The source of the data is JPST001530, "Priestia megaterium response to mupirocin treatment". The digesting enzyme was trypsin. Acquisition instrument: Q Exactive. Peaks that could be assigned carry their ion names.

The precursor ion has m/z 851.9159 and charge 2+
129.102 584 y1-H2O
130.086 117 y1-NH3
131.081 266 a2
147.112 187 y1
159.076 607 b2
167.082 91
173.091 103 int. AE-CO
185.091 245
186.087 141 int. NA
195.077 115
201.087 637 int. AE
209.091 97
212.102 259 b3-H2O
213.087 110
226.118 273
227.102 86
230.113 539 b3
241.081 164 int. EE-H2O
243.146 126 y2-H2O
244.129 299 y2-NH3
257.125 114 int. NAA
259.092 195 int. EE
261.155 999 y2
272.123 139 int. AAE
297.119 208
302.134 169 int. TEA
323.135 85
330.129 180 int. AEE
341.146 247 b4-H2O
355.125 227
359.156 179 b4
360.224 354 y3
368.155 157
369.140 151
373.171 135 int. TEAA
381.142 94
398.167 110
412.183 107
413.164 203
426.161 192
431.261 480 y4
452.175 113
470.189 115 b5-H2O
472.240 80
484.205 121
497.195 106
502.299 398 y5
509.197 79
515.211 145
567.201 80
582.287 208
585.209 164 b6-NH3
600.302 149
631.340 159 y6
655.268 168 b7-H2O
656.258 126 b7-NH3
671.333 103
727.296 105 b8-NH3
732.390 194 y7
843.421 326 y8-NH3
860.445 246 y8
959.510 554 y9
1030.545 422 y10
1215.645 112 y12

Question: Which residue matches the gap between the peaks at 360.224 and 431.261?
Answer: The gap comes to 71.037. The residue that fits is alanine (A), residue mass 71.037.

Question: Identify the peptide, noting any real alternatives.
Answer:
1. SAAEENAAVQTEAAVNK (99%)

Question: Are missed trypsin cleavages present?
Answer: No missed sites.

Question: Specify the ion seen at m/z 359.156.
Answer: m/z 359.156 = b4; the first 4 residues (SAAE), charge 1+.